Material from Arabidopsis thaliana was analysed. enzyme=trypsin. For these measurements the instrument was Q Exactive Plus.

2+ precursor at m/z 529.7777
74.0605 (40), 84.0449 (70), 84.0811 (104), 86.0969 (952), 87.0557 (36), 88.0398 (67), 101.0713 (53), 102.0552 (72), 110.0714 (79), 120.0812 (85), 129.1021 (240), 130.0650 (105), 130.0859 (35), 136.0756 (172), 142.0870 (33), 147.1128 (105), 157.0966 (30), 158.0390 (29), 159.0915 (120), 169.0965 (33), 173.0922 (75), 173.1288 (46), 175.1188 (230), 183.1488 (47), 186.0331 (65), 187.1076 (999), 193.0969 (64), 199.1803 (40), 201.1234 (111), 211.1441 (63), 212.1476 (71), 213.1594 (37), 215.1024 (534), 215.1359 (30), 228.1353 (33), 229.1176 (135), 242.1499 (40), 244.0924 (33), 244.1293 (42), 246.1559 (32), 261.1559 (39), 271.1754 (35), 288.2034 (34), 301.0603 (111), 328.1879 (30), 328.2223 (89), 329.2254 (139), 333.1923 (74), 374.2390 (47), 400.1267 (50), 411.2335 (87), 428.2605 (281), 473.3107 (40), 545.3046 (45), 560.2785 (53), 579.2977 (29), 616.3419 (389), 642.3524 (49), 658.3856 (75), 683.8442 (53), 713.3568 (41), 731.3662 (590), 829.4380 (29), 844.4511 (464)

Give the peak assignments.
| m/z | ion |
|---|---|
| 175.1188 | y1 |
| 428.2605 | y4 |
| 616.3419 | y6 |
| 731.3662 | y7 |
| 844.4511 | y8 |
| 215.1024 | b2 |
| 328.1879 | b3 |
| 411.2335 | y4-NH3 |
| 713.3568 | y7-H2O |
| 88.0398 | a1 |
| 187.1076 | a2 |
| 129.1021 | GV-CO internal |
| 157.0966 | GV internal |
| 201.1234 | LD-CO internal |
| 213.1594 | VL internal |
| 229.1176 | LD internal |
| 74.0605 | immonium T |
| 86.0969 | immonium L/I |

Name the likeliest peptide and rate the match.
DVLDSTPGVR, confident, 99%

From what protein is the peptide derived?
Katanin p60 ATPase-containing subunit A1 (AAA1, Q9SEX2), residues 228 to 237.